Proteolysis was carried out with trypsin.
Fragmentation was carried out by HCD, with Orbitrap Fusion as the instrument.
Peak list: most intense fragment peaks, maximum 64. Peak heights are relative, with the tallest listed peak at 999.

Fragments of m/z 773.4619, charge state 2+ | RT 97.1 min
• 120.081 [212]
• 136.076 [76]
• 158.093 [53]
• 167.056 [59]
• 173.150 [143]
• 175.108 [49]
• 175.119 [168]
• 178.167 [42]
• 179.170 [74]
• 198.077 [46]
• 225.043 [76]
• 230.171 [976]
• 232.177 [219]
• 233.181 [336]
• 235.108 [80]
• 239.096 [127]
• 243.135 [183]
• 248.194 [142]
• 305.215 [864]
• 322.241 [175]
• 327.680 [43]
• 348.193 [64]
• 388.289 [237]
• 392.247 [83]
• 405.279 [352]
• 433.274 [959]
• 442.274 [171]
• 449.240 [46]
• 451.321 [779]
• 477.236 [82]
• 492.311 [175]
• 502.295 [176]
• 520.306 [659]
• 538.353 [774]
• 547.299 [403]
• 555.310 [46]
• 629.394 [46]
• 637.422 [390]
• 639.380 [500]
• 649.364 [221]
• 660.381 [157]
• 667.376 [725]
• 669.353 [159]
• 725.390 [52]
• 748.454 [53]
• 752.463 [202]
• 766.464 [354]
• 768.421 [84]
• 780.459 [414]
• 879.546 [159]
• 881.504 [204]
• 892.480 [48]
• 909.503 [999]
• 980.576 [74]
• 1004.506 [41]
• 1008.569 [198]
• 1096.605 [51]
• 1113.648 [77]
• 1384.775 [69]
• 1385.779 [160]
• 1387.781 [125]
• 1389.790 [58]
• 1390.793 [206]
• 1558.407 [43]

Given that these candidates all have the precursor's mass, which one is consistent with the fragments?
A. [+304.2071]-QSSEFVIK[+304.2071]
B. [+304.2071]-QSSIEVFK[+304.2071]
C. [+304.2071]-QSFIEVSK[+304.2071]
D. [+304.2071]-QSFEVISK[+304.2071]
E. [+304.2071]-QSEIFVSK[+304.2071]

C, i.e. [+304.2071]-QSFIEVSK[+304.2071]. In terms of matched b and y ions, the counts are 4 for A, 4 for B, 12 for C, 8 for D and 8 for E.

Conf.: 0.99
Labelled peaks: 120.08: imm F, 235.11: int(SF), 243.14: int(IE), 305.22: whole tag, 348.19: int(SFI), 405.28: a1+, 433.27: b1+, 451.32: y1+, 477.24: int(SFIE), 492.31: a2+, 502.30: b2-H2O+, 520.31: b2+, 538.35: y2+, 637.42: y3+, 639.38: a3+, 649.36: b3-H2O+, 667.38: b3+, 748.45: y4-H2O+, 752.46: a4+, 766.46: y4+, 780.46: b4+, 879.55: y5+, 881.50: a5+, 892.48: b5-NH3+, 909.50: b5+, 980.58: a6+, 1008.57: b6+, 1113.65: y7+